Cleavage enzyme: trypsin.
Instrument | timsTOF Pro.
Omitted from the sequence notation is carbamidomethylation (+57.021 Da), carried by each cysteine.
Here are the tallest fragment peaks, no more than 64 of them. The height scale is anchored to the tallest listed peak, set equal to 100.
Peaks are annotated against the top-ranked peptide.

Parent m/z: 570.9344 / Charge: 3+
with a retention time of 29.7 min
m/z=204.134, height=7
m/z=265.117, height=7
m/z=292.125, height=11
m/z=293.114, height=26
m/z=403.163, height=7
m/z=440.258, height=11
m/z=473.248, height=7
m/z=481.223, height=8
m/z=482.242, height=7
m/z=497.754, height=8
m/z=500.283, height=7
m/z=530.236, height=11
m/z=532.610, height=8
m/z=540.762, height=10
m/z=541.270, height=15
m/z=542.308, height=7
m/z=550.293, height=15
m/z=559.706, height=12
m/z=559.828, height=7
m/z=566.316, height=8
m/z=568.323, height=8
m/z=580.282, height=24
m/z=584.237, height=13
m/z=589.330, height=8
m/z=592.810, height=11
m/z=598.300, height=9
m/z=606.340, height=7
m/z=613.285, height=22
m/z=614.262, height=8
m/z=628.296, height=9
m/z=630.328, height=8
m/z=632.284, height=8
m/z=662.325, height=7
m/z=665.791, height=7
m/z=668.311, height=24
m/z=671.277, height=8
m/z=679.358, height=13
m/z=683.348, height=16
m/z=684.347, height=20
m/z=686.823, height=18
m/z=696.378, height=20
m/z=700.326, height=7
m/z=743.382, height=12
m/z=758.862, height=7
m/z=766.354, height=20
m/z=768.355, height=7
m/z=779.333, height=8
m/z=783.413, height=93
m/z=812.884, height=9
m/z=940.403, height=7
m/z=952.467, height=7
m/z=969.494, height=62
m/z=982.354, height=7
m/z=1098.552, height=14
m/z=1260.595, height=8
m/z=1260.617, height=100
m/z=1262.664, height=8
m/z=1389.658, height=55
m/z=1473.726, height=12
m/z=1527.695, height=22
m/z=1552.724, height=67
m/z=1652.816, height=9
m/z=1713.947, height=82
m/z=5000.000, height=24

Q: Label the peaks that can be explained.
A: 204.134 = y2 | 568.323 = y5 | 696.378 = y6 | 783.413 = y7 | 969.494 = y8 | 1260.617 = y10 | 1389.658 = y11 | 1552.724 = y12 | 679.358 = y6-NH3 | 952.467 = y8-NH3 | 540.762 = y9-NH3^2 | 686.823 = y11-NH3^2 | 768.355 = y12-NH3^2 | 265.117 = int YE-CO | 293.114 = int YE | 530.236 = int QWSQ | 584.237 = int YEYQ

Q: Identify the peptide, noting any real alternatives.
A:
* SAYEYQWSQQHVGK - 99%